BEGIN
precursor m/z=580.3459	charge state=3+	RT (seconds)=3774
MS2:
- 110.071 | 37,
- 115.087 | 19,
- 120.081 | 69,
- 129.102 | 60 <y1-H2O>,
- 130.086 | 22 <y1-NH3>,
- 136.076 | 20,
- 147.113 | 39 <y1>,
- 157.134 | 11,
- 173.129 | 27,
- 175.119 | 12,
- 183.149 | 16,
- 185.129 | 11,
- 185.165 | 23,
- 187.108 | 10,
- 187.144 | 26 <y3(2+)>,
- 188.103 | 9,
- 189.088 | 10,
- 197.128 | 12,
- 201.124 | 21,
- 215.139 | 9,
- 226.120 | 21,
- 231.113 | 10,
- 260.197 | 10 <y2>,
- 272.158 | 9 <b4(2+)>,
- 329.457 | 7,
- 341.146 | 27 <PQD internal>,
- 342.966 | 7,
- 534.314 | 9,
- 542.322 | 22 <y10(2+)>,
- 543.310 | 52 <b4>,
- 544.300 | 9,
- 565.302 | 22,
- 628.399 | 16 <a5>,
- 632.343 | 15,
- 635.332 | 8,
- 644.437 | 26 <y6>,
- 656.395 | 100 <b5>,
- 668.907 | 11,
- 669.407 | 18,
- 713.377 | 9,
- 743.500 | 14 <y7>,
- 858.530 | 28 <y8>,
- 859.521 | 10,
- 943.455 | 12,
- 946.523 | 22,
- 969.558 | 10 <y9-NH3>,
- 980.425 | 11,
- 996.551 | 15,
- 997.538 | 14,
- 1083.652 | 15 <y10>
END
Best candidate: C[Carbamidomethyl]RIIIPQDVGLTILK
Reliability: 99%
Theoretical neutral mass: 1738.0175 Da; Intensity explained: 47%; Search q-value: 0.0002

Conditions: The study covers Homo sapiens and Mus musculus. Conditions of this sample: strain: C57BL/6; material: cerebellum; genotype: wild type; extract: whole tissue lysate (8 M urea); method: Orbitrap Exploris 480. The proteins were cleaved with trypsin. The technique used to fragment the peptides was HCD.